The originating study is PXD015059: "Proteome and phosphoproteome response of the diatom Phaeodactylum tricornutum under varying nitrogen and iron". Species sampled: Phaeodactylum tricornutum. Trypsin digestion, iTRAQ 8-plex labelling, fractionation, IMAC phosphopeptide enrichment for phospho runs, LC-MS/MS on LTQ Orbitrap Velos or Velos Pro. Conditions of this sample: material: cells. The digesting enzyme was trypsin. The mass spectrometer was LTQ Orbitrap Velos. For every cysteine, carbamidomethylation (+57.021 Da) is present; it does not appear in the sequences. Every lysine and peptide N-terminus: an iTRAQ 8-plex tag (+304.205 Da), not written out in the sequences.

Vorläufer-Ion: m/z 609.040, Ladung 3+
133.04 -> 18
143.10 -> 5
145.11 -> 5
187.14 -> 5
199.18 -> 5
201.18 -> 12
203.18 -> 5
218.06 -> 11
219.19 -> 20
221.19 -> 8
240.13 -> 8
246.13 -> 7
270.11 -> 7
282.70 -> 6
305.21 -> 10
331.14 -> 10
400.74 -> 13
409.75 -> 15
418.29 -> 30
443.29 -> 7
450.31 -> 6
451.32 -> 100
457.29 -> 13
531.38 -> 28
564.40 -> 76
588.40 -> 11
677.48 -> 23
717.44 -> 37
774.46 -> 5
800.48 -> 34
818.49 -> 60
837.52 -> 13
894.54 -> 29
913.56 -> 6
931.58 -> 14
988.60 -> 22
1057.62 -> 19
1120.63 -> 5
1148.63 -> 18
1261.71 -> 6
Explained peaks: y(1)+ +K = 451.32, y(2)+ +I = 564.40, y(2)++ = 282.70, y(3)+ +L = 677.48, y(4)+ +C = 837.52, y(5)+ +G = 894.54, b(1)+ +L = 418.29, b(2)+ +L = 531.38, b(3)+ +G = 588.40, b(4)+ +E = 717.44, b(5)+ +T = 818.49, b(6)+ +I = 931.58, b(7)+ +G = 988.60, b(8)+ +C = 1148.63, b(9)+ +L = 1261.71, b(5)-H2O+ = 800.48, b(6)-H2O+ = 913.56, a(8)+ = 1120.63, GC internal = 218.06, IGC internal = 331.14, immonium C(cam) = 133.04, tag ion = 305.21
Possible identities:
* LLGETIGCLIK - very strong, 99%
Modifications: only the fixed ones; Calculated mass: 1824.1004 Da; Explained intensity: 78%; Bond coverage: 10 of 10; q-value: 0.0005; From protein: Geranylgeranyl diphosphate reductase, chloroplastic (PTTT1_LOCUS1495, A0A8J9T4A5); Position in protein: 331-341